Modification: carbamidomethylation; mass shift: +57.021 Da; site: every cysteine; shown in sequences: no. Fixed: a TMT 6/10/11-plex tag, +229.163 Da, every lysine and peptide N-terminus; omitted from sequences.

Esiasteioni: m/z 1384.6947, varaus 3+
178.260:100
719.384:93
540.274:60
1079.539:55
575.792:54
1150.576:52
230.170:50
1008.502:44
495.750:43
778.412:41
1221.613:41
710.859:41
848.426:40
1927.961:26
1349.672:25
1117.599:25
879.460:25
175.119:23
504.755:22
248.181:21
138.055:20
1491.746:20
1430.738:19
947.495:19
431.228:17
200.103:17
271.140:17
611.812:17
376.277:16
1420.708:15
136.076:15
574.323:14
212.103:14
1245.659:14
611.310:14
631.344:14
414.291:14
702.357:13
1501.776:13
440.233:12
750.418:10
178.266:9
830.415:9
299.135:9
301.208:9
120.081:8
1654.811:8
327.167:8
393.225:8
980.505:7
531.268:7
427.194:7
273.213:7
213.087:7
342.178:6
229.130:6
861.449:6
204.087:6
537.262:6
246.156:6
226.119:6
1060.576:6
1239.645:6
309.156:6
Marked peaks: y1 = 175.119, y2 = 246.156, y3 = 393.225, y6 = 719.384, y7 = 848.426, y8 = 947.495, y9 = 1060.576, y10 = 1117.599, y11 = 1245.659, y13 = 1430.738, y14 = 1501.776, y18 = 1927.961, b1 = 301.208, b2 = 414.291, b3 = 574.323, b4 = 631.344, b5 = 778.412, b6 = 879.460, b7 = 1008.502, b8 = 1079.539, b9 = 1150.576, b10 = 1221.613, b11 = 1349.672, b12 = 1420.708, b13 = 1491.746, b14 = 1654.811, y2-17 = 229.130, y6-17 = 702.357, y7-18 = 830.415, b6-18 = 861.449, a1 = 273.213, a5 = 750.418, a7 = 980.505, internal AQ = 200.103, internal PN = 212.103, internal DP = 213.087, internal AAQ = 271.140, internal PNS = 299.135, internal PTQ-18 = 309.156, internal PTQ = 327.167, internal AAAQ = 342.178, internal PNSQ = 427.194, immonium F = 120.081, immonium Y = 136.076, tag ion = 230.170
Peptide matches:
  ALCGFTEAAAQAAYLVGVSDPNSQAGQQGLVEPTQFAR (confidence 0.99)
Modifications: only the fixed ones | Calculated monoisotopic mass: 4151.0585 Da | Explained intensity: 65% | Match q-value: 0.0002 | Protein's organism: Cricetulus griseus | Neutral mass: 4151.062 Da | Order not shown by the fragments: L15-D20, P21-Q24, G26-Q27, P33-Q35

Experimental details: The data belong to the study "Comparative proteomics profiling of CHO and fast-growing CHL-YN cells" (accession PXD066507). The biological material was derived from Cricetulus griseus. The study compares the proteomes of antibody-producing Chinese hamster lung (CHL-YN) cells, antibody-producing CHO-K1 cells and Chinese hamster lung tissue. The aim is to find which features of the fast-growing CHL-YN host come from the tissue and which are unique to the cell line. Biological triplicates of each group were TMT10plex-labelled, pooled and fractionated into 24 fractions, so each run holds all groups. Experimental condition: tmt channels: CHO-K1-IgG cells, CHL-YN-IgG cells, lung tissue (triplicates); fraction: 12. enzyme=trypsin. Instrument: Orbitrap Fusion Lumos, HCD.